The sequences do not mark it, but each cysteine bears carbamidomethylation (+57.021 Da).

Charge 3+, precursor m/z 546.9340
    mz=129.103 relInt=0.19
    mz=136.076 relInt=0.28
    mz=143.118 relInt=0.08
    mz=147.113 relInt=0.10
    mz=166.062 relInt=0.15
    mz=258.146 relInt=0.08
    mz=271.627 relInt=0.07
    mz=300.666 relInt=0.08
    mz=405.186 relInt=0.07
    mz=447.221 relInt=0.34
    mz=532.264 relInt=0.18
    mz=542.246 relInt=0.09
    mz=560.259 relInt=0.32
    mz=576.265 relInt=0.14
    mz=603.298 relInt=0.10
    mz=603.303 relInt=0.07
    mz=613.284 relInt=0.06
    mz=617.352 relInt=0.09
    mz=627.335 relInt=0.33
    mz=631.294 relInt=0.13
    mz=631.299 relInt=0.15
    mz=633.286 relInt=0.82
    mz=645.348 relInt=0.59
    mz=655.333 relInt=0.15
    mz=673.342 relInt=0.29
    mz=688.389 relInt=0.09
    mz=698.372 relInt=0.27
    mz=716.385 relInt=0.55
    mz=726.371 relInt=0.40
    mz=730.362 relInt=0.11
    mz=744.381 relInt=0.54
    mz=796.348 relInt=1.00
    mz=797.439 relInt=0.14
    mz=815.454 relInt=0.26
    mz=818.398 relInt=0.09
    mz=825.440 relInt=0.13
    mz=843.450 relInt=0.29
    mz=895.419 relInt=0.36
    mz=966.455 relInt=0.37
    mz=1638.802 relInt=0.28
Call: [Formyl]-HKEHIAVYGEGNEK, probability 85%; alternatively anything else, probability 15%
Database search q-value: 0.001
From protein: Glutamine synthetase (SMACR_09041, A0A8S8ZJC2)
Location: 284-297
Organism: Sordaria macrospora
Residues whose order the peaks leave open: K2-H4, G11-E13
Fragment assignments:
m/z 129.10: y1-H2O
m/z 136.08: imm(Y)
m/z 147.11: y1
m/z 166.06: b1
m/z 258.15: y2-H2O
m/z 271.63: b4-H2O^2
m/z 405.19: b3-H2O
m/z 447.22: y4
m/z 532.26: a4
m/z 542.25: b4-H2O
m/z 560.26: b4
m/z 576.27: y5
m/z 633.29: y6
m/z 645.35: a5
m/z 655.33: b5-H2O
m/z 673.34: b5
m/z 716.39: a6
m/z 726.37: b6-H2O
m/z 744.38: b6
m/z 796.35: y7
m/z 815.45: a7
m/z 825.44: b7-H2O
m/z 843.45: b7
m/z 895.42: y8
m/z 966.46: y9
m/z 1638.80: p

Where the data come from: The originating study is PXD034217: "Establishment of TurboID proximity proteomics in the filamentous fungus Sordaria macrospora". The specimen is from Sordaria macrospora. Conditions of this sample: material: mycelium; medium: Sordaria Westergaard's medium with 50 nM biotin and 40 mg/L arginine; time: 4 days growth; treatment: biotin boost 10 µM, 30 min; extract: biotin affinity purification (Strep-Tactin). Digestion: trypsin. Data were collected on Q Exactive HF. The peak lists were processed by MaxQuant, which moves fragments of known charge to their 1+ m/z.